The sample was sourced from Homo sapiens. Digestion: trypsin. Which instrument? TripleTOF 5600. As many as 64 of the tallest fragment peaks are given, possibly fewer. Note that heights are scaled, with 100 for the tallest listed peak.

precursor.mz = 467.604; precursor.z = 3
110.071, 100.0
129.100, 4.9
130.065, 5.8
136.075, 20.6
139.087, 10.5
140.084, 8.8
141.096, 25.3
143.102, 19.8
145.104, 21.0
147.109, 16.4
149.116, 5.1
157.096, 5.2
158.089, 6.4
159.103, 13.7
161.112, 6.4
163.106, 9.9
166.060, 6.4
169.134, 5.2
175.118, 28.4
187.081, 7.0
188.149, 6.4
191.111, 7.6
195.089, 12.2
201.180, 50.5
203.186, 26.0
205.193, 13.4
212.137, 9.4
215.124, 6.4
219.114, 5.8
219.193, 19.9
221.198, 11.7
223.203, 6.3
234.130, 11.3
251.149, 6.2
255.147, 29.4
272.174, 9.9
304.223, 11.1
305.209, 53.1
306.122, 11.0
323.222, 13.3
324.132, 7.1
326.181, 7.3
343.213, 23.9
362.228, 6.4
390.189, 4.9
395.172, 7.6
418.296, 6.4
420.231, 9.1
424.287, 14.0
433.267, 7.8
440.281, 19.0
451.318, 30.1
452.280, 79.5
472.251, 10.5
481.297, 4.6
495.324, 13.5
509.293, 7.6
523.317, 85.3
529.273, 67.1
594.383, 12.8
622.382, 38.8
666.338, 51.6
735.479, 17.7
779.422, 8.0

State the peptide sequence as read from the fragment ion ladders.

Precursor: m/z 467.604; charge: 3+; neutral mass: 1399.790 Da.

y series from the C-terminal end, starting value H2O + H+ (19.018):
y1 175.118: +156.100 = R
y2 272.174: +97.056 = P
y3 343.213: +71.039 = A
y4 472.251: +129.038 = E
y5 529.273: +57.022 = G
y6 666.338: +137.065 = H
y7 779.422: +113.084 = L/I
Mass difference, last y ion to MH+: 621.38 = a gap (residues unknown)

b fragments, read from the N-terminus, starting with one proton (1.007):
b1 452.280: +451.273 = F with the terminal +304.21
b2 523.317: +71.037 = A
b3 622.382: +99.065 = V
b4 735.479: +113.097 = L/I

Calculated mass 1399.788 Da; matched peptide (itraq8)-FAVLHGEAPR. Caveat: nothing in these steps tells L from I.

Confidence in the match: 0.99
Ions assigned:
| m/z | ion |
|---|---|
| 110.071 | Imm-H |
| 158.089 | y1-17 |
| 175.118 | y1 |
| 195.089 | internal HG |
| 251.149 | internal LH |
| 255.147 | y2-17 |
| 272.174 | y2 |
| 306.122 | internal HGE-18 |
| 324.132 | internal HGE |
| 326.181 | y3-17 |
| 343.213 | y3 |
| 424.287 | a1 |
| 452.280 | b1 |
| 472.251 | y4 |
| 495.324 | a2 |
| 523.317 | b2 |
| 529.273 | y5 |
| 594.383 | a3 |
| 622.382 | b3 |
| 666.338 | y6 |
| 735.479 | b4 |
| 779.422 | y7 |